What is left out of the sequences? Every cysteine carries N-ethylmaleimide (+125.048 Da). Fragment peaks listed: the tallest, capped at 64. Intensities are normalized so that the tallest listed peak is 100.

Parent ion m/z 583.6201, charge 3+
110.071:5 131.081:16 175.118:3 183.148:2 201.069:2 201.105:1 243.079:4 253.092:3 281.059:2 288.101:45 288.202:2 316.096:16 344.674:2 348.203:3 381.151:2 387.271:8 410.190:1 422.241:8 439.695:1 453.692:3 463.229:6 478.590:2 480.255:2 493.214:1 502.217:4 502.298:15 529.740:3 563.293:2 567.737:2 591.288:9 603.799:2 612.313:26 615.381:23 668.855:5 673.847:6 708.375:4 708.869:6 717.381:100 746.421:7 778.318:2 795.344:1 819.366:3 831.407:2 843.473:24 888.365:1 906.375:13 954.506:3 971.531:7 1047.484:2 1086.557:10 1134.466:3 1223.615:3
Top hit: SCPLHDQPMLDVIR
Estimated confidence: high, 99%
Also possible: none
PTMs: only the fixed ones; Elemental formula: C75H121N21O23S2; Intensity explained: 88%
Peak identities: 717.381 (y12^2); 288.101 (a2); 612.313 (y10^2); 843.473 (y7); 615.381 (y5); 316.096 (b2); 502.298 (y4); 906.375 (b7); 1086.557 (y9); 591.288 (internal PLHDQ); 422.241 (y7^2); 387.271 (y3); 971.531 (y8); 746.421 (y6); 463.229 (internal PLHD); 708.869 (y12-17^2); 668.855 (y11^2); 110.071 (imm(H)); 708.375 (y12-18^2); 502.217 (b8^2); 348.203 (internal PLH); 175.118 (y1); 253.092 (internal HD); 453.692 (b7^2); 1134.466 (b9); 954.506 (y8-17); 1223.615 (y10); 603.799 (y10-17^2); 831.407 (y13^2); 381.151 (internal HDQ); 288.202 (y2); 778.318 (b6); 567.737 (b9^2); 478.590 (y12^3); 888.365 (b7-18); 493.214 (b8-18^2)

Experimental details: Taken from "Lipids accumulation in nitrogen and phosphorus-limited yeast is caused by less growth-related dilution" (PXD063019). Species listed for the study: Yarrowia lipolytica and Rhodotorula toruloides. Experimental condition: strain: IFO0880; material: cells; method: label-free data-dependent acquisition, Orbitrap Fusion Lumos. The protease used was trypsin. Fragmentation: HCD.